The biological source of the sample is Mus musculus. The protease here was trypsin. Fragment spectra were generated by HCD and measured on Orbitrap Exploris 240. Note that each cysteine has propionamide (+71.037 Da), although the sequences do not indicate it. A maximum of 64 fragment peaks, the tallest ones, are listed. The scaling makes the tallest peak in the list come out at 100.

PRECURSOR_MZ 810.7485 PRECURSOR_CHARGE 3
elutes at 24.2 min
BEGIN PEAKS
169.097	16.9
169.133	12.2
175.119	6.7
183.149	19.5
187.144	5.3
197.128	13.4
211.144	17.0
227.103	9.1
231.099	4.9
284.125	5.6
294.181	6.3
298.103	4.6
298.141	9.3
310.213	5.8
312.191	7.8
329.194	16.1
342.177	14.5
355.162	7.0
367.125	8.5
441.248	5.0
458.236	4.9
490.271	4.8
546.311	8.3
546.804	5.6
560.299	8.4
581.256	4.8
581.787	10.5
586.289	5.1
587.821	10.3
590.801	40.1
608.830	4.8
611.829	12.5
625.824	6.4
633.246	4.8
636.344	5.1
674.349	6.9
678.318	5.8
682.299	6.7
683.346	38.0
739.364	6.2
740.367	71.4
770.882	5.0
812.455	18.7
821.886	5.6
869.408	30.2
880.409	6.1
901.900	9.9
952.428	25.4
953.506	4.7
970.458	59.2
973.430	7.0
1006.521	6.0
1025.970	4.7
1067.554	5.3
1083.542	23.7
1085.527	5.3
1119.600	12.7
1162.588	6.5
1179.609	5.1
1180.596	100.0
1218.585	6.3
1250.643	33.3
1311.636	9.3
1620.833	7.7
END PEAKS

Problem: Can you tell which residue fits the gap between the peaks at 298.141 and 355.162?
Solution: They sit 57.021 apart, and that matches glycine (G) (residue mass 57.021).

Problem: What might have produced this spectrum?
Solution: APEGPETKPVLMPLTEGPGAEGPR [very high]

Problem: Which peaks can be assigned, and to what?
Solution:
  175.119 y_1 +R
  329.194 y_3 +GP
  458.236 y_4 +E
  586.289 y_6 +GA
  683.346 y_7 +P
  342.177 y_7++
  740.367 y_8 +G
  869.408 y_9 +E
  970.458 y_10 +T
  1083.542 y_11 +L
  1180.596 y_12 +P
  590.801 y_12++
  1311.636 y_13 +M
  1620.833 y_16 +PVL
  169.097 b_2 +AP
  298.141 b_3 +E
  355.162 b_4 +G
  581.256 b_6 +PE
  682.299 b_7 +T
  1006.521 b_10 +KPV
  1119.600 b_11 +L
  1250.643 b_12 +M
  625.824 b_12++
  674.349 b_13++ +P
  1162.588 y_12-H2O
  169.133 internal PV-CO
  183.149 internal PL-CO
  197.128 internal PV
  211.144 internal PL
  227.103 internal PE
  231.099 internal ET
  284.125 internal PEG
  294.181 internal PLT-H2O
  310.213 internal PVL
  312.191 internal PLT

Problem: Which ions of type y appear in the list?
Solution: y1, y3, y4, y6, y7, y8, y9, y10, y11, y12, y13 and y16.